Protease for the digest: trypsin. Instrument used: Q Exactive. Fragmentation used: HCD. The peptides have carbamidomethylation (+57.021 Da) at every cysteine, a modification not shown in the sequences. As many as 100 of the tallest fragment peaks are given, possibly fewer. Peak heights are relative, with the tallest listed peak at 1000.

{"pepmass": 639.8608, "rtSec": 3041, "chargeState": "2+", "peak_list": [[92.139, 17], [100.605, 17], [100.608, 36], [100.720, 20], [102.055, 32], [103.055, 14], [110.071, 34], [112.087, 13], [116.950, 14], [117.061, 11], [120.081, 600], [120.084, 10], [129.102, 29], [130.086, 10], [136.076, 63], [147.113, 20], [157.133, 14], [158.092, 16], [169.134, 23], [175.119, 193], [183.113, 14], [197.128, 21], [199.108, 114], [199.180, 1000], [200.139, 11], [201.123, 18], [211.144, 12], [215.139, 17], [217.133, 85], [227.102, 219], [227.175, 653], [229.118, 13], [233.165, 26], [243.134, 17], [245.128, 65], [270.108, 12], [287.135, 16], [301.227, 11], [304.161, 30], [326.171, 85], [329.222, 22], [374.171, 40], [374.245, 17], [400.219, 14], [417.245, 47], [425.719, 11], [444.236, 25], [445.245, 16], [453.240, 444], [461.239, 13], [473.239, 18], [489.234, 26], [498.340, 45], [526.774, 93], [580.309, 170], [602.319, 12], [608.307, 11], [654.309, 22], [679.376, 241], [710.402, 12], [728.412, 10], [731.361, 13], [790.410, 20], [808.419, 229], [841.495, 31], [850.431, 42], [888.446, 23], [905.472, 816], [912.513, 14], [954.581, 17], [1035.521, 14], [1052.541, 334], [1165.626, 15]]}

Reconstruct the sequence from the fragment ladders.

The 2+ precursor at m/z 639.8608 corresponds to a neutral mass of 1277.707 Da.

Series: y; read from: C-terminus; start: water plus a proton (19.018):
y1 175.119: +156.101 = R
y2 304.161: +129.042 = E
y3 417.245: +113.084 = L/I
y4 580.309: +163.064 = Y
y5 679.376: +99.067 = V
y6 808.419: +129.043 = E
y7 905.472: +97.053 = P
y8 1052.541: +147.069 = F
y9 1165.626: +113.085 = L/I
Going from the last y ion to the whole peptide (MH+): 113.09 = L/I

b ladder, read from the N-terminal end, beginning with a proton (1.007):
b2 227.175: +226.168 = a gap consistent with L/I + L/I
b3 374.245: +147.070 = F

The matched peptide reads LIFPEVYLER and has a calculated mass of 1277.702 Da. Caveat: nothing in these steps tells L from I.

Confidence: 0.99
Ions assigned:
| m/z | ion |
|---|---|
| 199.180 | a2 |
| 905.472 | y7 |
| 227.175 | b2 |
| 120.081 | imm. F |
| 453.240 | y7^2 |
| 1052.541 | y8 |
| 679.376 | y5 |
| 808.419 | y6 |
| 227.102 | int. PE |
| 175.119 | y1 |
| 580.309 | y4 |
| 199.108 | int. PE-CO |
| 526.774 | y8^2 |
| 326.171 | int. PEV |
| 217.133 | int. FP-CO |
| 245.128 | int. FP |
| 136.076 | imm. Y |
| 417.245 | y3 |
| 374.171 | int. FPE |
| 102.055 | imm. E |
| 304.161 | y2 |
| 489.234 | int. PEVY |
| 444.236 | y7-H2O^2 |
| 888.446 | y7-NH3 |
| 790.410 | y6-H2O |
| 201.123 | int. EV-CO |
| 473.239 | int. FPEV |
| 243.134 | int. LE |
| 215.139 | int. LE-CO |
| 374.245 | b3 |
| 158.092 | y1-NH3 |
| 287.135 | y2-NH3 |
| 1165.626 | y9 |
| 400.219 | y3-NH3 |
| 1035.521 | y8-NH3 |
| 112.087 | imm. R-NH3 |
| 229.118 | int. EV |
| 731.361 | int. PEVYLE |
| 602.319 | int. PEVYL |